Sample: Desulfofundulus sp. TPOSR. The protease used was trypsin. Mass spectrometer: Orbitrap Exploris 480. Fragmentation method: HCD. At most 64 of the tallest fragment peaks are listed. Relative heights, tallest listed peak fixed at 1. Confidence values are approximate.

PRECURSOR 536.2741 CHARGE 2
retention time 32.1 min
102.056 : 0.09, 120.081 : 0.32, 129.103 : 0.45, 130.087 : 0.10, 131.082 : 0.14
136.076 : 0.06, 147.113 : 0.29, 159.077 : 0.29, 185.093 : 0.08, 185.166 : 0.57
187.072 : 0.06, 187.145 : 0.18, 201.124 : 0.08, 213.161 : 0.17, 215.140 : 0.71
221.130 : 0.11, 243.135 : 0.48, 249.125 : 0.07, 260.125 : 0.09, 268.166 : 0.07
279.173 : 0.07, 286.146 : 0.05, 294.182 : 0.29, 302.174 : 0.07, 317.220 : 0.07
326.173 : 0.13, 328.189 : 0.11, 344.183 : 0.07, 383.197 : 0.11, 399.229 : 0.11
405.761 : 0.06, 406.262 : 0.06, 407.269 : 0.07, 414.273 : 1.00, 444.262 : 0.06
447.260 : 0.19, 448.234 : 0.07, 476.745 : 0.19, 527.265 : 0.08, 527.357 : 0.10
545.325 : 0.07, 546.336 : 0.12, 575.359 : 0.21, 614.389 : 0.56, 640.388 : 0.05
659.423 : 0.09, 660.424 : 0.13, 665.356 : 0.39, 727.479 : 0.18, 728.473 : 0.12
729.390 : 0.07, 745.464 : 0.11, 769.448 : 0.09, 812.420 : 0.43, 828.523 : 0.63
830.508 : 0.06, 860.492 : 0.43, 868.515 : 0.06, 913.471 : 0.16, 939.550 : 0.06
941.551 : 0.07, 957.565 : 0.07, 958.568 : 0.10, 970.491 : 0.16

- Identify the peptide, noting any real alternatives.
  TGTFEEIFK
Conf.: confident, 99%
Competing matches: none found

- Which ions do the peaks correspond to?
  y1-H2O = 129.103; y6 = 812.420; y5 = 665.356; immonium F = 120.081; b2 = 159.077; y1 = 147.113; y2 = 294.182; y8-H2O(2+) = 476.745; y7 = 913.471; y8 = 970.491; a2 = 131.082; y1-NH3 = 130.087; b3 = 260.125; immonium E = 102.056; p-H2O(2+) = 527.265; y7-H2O(2+) = 448.234; y3 = 407.269